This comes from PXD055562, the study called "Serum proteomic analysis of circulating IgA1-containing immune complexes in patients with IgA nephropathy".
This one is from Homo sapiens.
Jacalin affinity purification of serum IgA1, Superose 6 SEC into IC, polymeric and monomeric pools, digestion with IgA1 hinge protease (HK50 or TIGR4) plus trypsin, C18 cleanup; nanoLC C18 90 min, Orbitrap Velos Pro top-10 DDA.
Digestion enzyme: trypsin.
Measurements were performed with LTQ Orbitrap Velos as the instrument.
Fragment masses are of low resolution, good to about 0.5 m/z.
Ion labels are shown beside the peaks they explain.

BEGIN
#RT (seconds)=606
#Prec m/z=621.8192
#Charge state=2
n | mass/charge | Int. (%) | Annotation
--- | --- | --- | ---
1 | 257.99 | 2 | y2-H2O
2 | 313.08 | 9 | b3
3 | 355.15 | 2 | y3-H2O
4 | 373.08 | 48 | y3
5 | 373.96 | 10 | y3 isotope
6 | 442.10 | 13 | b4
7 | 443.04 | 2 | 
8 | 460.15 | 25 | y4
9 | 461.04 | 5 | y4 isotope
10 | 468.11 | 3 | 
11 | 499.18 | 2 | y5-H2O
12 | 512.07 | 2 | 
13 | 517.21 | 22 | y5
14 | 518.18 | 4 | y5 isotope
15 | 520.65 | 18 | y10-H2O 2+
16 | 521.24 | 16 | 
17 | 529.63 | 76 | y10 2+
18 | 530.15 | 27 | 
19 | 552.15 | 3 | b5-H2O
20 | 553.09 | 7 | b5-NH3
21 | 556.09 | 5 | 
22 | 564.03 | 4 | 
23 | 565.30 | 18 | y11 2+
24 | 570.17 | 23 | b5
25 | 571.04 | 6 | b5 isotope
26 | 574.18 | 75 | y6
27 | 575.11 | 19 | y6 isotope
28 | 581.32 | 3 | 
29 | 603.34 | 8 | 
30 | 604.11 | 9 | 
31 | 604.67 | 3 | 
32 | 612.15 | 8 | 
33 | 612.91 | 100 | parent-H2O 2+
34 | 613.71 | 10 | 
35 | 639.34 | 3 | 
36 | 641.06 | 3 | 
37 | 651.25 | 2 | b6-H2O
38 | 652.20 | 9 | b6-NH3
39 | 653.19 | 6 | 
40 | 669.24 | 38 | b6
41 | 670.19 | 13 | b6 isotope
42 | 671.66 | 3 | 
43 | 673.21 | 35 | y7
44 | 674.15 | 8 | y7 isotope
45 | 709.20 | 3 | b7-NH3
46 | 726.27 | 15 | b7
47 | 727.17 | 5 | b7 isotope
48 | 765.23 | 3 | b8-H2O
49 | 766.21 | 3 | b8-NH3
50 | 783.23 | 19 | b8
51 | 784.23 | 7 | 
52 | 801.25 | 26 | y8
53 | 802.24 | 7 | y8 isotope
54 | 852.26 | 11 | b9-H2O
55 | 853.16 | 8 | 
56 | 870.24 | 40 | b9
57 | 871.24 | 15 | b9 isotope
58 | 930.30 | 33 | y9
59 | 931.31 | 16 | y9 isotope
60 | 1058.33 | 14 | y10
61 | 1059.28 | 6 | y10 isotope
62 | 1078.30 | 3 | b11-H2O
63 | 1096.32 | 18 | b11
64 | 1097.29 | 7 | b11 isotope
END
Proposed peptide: LAQEQVGGSPEK
Match confidence: 0.99
Mods: none | Elemental formula: C52H87N15O20 | Calculated monoisotopic mass: 1241.6252 Da | Cleavages seen: 10 of 11 | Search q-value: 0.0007 | Neutral mass: 1241.624 Da | Specificity: one end was not made by the enzyme